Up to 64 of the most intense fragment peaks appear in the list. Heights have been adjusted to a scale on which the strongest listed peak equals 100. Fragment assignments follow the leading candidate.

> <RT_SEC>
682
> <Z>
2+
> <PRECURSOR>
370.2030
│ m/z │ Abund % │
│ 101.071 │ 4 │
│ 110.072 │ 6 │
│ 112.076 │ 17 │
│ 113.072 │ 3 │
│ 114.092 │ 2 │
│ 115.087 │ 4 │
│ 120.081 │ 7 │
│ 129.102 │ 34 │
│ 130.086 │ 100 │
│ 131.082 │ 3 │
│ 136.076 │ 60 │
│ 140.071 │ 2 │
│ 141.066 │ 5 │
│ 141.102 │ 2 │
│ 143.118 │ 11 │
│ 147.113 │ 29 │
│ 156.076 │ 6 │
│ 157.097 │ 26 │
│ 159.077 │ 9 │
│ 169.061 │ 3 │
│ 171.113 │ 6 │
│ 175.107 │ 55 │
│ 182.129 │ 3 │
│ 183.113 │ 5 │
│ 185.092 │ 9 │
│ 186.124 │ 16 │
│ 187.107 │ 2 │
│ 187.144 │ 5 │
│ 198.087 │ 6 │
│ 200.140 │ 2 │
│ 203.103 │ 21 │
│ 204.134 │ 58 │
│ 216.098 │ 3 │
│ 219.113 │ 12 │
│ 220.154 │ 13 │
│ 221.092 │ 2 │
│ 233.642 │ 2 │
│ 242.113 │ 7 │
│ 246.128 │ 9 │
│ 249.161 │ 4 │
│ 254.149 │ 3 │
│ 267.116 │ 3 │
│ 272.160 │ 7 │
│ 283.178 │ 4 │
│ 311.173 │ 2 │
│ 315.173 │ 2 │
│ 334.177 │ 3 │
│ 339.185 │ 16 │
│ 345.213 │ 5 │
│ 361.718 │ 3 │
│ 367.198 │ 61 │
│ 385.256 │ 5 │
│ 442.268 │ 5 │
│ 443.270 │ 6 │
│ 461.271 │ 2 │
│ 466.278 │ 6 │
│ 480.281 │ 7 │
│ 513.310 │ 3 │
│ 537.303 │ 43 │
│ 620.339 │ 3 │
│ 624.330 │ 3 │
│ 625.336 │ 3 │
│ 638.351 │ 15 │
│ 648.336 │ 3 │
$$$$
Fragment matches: 129.102 is y1-H2O, 130.086 is y1-NH3, 131.082 is internal-TG-CO, 136.076 is imm. Y, 141.066 is internal-TG-H2O, 143.118 is internal-GI-CO, 147.113 is y1, 159.077 is internal-TG, 171.113 is internal-GI, 175.107 is a2, 185.092 is b2-H2O, 186.124 is y2-H2O, 187.107 is y2-NH3, 203.103 is b2, 204.134 is y2, 221.092 is internal-YG, 242.113 is b3-H2O, 254.149 is internal-TGI-H2O, 272.160 is internal-TGI, 334.177 is internal-GIY, 367.198 is y3, 480.281 is y4, 537.303 is y5, 620.339 is y6-H2O, 638.351 is y6
Putative peptide: TTGIYGK (0.99)
Mods: none
Calculated monoisotopic mass: 738.3912 Da
Error: +0.3 ppm
Explained intensity: 73%
Backbone bonds with an ion: 6 of 6
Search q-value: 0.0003
Precursor neutral mass: 738.391 Da
Residues whose order the peaks leave open: none

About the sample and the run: The enzyme used for digestion was trypsin. Instrument: Q Exactive HF (fragmentation by HCD).